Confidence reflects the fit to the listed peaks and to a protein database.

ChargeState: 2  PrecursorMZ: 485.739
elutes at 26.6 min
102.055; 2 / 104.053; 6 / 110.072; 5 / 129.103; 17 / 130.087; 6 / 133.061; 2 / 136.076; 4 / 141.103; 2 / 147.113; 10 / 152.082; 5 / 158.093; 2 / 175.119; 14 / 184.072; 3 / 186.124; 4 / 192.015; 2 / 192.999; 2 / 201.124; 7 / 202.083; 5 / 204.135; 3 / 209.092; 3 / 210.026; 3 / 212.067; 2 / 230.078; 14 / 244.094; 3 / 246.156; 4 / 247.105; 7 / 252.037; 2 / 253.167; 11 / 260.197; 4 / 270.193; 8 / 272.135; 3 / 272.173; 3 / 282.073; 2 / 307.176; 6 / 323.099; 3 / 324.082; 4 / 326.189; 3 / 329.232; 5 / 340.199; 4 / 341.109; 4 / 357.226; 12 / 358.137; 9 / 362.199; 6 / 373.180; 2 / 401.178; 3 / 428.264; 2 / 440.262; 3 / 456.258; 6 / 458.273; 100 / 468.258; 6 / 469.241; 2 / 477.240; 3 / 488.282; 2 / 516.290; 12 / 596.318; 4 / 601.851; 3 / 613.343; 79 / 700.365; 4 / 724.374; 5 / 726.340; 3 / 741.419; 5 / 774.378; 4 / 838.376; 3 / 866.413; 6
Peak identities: 158.093 y1-NH3 | 175.119 y1 | 202.083 a2 | 212.067 b2-H2O | 230.078 b2 | 270.193 y2-H2O | 307.176 y6^2 | 341.109 b3-NH3 | 358.137 b3 | 516.290 y5 | 596.318 y6-NH3 | 613.343 y6 | 724.374 y7-NH3
Top candidate: NDQPGGNLR (firm)
Mods: none
Chemical formula: C38H63N15O15
Calculated mass: 969.4628 Da
Bonds covered: 4 of 8
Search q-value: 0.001
Precursor neutral mass: 969.463 Da
Order not shown by the fragments: N1-D2, G5-L8

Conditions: Origin (species): Bombyx mori. Sample details: material: whole animal; time: pupa, day 3 post-pupation; stage: pupa. Protease for the digest: trypsin. The measurements used Orbitrap Exploris 480 as the mass spectrometer and HCD for fragmentation.